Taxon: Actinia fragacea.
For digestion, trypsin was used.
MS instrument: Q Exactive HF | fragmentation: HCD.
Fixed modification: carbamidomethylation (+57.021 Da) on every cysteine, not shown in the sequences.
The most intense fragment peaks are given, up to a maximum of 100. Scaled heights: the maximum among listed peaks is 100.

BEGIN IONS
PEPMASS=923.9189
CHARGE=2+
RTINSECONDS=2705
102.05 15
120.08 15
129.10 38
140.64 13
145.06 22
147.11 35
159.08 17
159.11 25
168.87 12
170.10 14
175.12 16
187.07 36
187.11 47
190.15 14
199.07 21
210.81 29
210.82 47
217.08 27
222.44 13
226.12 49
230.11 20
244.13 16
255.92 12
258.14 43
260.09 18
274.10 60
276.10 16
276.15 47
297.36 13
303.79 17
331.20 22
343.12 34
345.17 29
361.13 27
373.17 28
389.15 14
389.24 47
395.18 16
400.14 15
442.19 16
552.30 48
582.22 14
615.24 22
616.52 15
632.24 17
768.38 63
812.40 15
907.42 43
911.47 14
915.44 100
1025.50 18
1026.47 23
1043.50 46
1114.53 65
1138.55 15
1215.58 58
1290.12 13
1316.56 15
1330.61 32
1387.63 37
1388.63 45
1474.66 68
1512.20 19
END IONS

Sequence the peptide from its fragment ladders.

The precursor has m/z 923.9189 and charge 2+, which gives a neutral mass of 1845.823 Da.

y series, C-terminal end first, starting from the mass of water plus a proton (19.018):
y1 147.11: +128.09 = K
y2 276.15: +129.04 = E
y3 389.24: +113.09 = L/I
y4 552.30: +163.06 = Y
y6 768.38: +216.08 = possibly D + T, or E + S
y7 915.44: +147.06 = F
y8 1043.50: +128.06 = Q
y9 1114.53: +71.03 = A
y10 1215.58: +101.05 = T
y11 1330.61: +115.03 = D
y12 1387.63: +57.02 = G
y13 1474.66: +87.03 = S
Last y -> MH+ (whole peptide): 372.17 = tentatively W + W

b ladder, read from the N-terminal end, beginning with a proton (1.007):
b2 187.11: +186.10 = possibly S + V
b3 244.13: +57.02 = G
b4 373.17: +129.04 = E
b? 632.24: +259.07 = a stretch that the mass alone does not identify

From these steps alone: {186.10}GESGDTAQF{216.08}YLEK. L = Leu or Ile.

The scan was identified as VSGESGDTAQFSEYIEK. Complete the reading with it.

Gap 186.10 -> VS (186.100)
Gap 216.08 -> SE (216.075)
Whole peptide: calculated 1845.827 Da, measured 1845.823.

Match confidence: confident
Interpreted peaks:
| m/z | ion |
|---|---|
| 102.05 | Imm-E |
| 120.08 | Imm-F |
| 129.10 | y1-H2O |
| 145.06 | int SG |
| 147.11 | y1 |
| 159.08 | int GE-CO |
| 159.11 | a2 |
| 187.07 | int GE |
| 187.11 | b2 |
| 199.07 | int ES-H2O |
| 217.08 | int ES |
| 226.12 | b3-H2O |
| 244.13 | b3 |
| 258.14 | y2-H2O |
| 260.09 | int SGD |
| 274.10 | int SGE |
| 276.15 | y2 |
| 345.17 | a4 |
| 361.13 | int SGES |
| 373.17 | b4 |
| 389.24 | y3 |
| 442.19 | b5-H2O |
| 552.30 | y4 |
| 632.24 | b7 |
| 768.38 | y6 |
| 915.44 | y7 |
| 1025.50 | y8-H2O |
| 1026.47 | y8-NH3 |
| 1043.50 | y8 |
| 1114.53 | y9 |
| 1215.58 | y10 |
| 1330.61 | y11 |
| 1387.63 | y12 |
| 1388.63 | y12 M+1 |
| 1474.66 | y13 |